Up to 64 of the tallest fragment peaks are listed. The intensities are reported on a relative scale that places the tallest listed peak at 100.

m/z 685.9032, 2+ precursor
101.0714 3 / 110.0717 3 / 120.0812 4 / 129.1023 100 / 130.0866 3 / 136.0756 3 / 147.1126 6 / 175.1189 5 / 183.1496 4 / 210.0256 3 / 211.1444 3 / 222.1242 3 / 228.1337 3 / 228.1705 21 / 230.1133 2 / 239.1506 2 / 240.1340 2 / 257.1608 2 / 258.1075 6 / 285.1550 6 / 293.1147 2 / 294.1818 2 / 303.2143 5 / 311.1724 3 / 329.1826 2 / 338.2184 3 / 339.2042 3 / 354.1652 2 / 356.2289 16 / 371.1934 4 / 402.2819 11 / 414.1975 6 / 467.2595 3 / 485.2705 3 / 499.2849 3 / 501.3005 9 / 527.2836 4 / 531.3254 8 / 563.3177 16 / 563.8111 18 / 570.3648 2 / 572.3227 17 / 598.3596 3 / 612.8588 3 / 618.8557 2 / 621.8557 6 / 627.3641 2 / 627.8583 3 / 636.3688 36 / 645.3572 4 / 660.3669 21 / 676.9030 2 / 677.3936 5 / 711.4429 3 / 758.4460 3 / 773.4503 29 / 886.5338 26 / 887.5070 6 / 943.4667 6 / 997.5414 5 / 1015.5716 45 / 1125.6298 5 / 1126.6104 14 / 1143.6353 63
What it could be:
* VKQELLEEVRK - 99%
Modified residues: none
Theoretical neutral mass: 1369.7929 Da
Share of listed intensity explained: 83%
Backbone bonds with an ion: 10 of 10
Protein match: Vasodilator-stimulated phosphoprotein (Vasp, P70460)
Protein's organism: Mus musculus
Precursor neutral mass: 1369.792 Da
Residues whose order the peaks leave open: none
Peaks accounted for:
  101.0714 immonium Q
  129.1023 y1-H2O
  130.0866 y1-NH3
  147.1126 y1
  211.1444 b2-NH3
  228.1705 b2
  230.1133 internal QE-CO
  257.1608 internal KQ
  258.1075 internal QE
  303.2143 y2
  338.2184 b3-H2O
  339.2042 b3-NH3
  356.2289 b3
  371.1934 internal QEL
  402.2819 y3
  467.2595 b4-H2O
  485.2705 b4
  499.2849 y8-H2O²⁺
  531.3254 y4
  563.3177 y9-H2O²⁺
  563.8111 y9-NH3²⁺
  570.3648 a5
  572.3227 y9²⁺
  598.3596 b5
  627.3641 y10-H2O²⁺
  627.8583 y10-NH3²⁺
  636.3688 y10²⁺
  660.3669 y5
  676.9030 precursor-H2O²⁺
  677.3936 precursor-NH3²⁺
  711.4429 b6
  773.4503 y6
  886.5338 y7
  1015.5716 y8
  1125.6298 y9-H2O
  1126.6104 y9-NH3
  1143.6353 y9

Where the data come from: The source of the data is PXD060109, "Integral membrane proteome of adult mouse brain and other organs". Organism(s): Mus musculus. The sample: genotype: wild type; material: spleen; extract: integral membrane fraction (carbonate-extracted); time: adult. Peptides were generated by digestion with trypsin.